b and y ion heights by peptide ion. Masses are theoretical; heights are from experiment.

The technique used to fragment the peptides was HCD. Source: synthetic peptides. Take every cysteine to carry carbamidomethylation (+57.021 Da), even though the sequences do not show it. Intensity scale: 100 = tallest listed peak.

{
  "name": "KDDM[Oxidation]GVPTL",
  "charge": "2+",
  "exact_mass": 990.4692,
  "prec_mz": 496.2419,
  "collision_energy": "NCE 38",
  "peak_mz": [132.102,233.150,244.129,253.599,282.110,330.202,359.156,506.192,563.213,662.281,860.382],
  "rel": [53,61,17,16,3,87,19,21,44,100,7],
  "ion": ["y1","y2","b2","b4^2","b5^2","y3","b3","b4","b5","b6","b8"]
}

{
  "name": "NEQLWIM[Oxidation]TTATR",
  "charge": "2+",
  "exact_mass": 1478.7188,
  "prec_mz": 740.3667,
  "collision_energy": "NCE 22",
  "peak_mz": [175.119,244.093,276.167,347.204,372.151,448.251,485.235,498.253,549.299,618.824,671.315,683.345,696.334,784.399,809.419,995.498,1032.482,1108.582,1133.530,1204.567,1236.641],
  "rel": [3,15,7,9,52,7,47,3,13,24,25,3,42,11,60,100,2,45,2,2,14],
  "ion": ["y1","b2","y2","y3","b3","y4","b4","y8^2","y5","y10^2","b5","y11^2","y6","b6","y7","y8","b8","y9","b9","b10","y10"]
}

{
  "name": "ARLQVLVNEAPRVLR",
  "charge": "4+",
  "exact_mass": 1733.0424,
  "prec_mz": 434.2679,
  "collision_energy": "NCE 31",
  "peak_mz": [175.119,228.146,235.148,284.682,288.203,320.716,341.230,356.235,387.271,420.756,469.288,477.778,527.312,568.357,583.854,633.388,681.441],
  "rel": [9,3,4,2,1,3,4,13,1,6,33,65,100,37,32,5,10],
  "ion": ["y1","b2","b4^2","b5^2","y2","y5^2","b3","y6^2","y3","y7^2","b4","y8^2","y9^2","b5","y10^2","y11^2","b6"]
}

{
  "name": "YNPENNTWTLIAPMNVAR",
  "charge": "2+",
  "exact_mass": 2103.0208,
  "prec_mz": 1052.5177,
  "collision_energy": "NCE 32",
  "peak_mz": [175.119,246.156,278.114,345.224,375.166,459.267,504.209,590.308,618.252,687.361,732.295,758.398,833.342,871.482,913.965,984.566,1019.422,1085.614,1233.553,1271.693,1372.741,1486.783,1600.826,1729.869,1826.922],
  "rel": [9,7,17,3,1,4,3,2,3,85,2,100,2,46,9,32,2,48,1,33,15,9,9,2,3],
  "ion": ["y1","y2","b2","y3","b3","y4","b4","y5","b5","y6","b6","y7","b7","y8","y16^2","y9","b8","y10","b10","y11","y12","y13","y14","y15","y16"]
}

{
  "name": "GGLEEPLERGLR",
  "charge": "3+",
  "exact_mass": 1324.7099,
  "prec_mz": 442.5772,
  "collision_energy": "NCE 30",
  "peak_mz": [115.050,175.119,228.134,251.166,345.224,372.230,420.756,485.277,501.326,549.799,606.341],
  "rel": [2,4,5,3,2,1,52,42,1,100,14],
  "ion": ["b2","y1","b3","y4^2","y3","y6^2","y7^2","y8^2","y4","y9^2","y10^2"]
}

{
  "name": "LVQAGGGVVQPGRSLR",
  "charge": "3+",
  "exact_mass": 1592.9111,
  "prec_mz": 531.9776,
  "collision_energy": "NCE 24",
  "peak_mz": [213.160,341.218,343.209,407.238,412.255,456.772,469.277,506.307,534.817,563.328,591.839,627.357,682.388,691.387,740.921],
  "rel": [17,14,2,3,5,13,1,3,7,11,54,66,3,100,4],
  "ion": ["b2","b3","y6^2","y7^2","b4","y8^2","b5","y9^2","y10^2","y11^2","y12^2","y13^2","b8","y14^2","y15^2"]
}

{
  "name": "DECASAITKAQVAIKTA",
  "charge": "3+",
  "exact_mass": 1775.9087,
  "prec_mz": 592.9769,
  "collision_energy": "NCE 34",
  "peak_mz": [191.103,245.077,319.198,405.107,432.282,465.293,476.145,503.319,515.816,563.177,572.358,602.387,607.877,651.393,686.912,730.446,766.927,801.483,929.578,1030.625,1047.478],
  "rel": [44,100,83,50,13,10,7,17,18,2,19,10,13,30,16,6,14,12,6,11,3],
  "ion": ["y2","b2","y3","b3","y4","y9^2","b4","y5","y10^2","b5","y11^2","y6","y12^2","y13^2","y14^2","y7","y15^2","y8","y9","y10","b10"]
}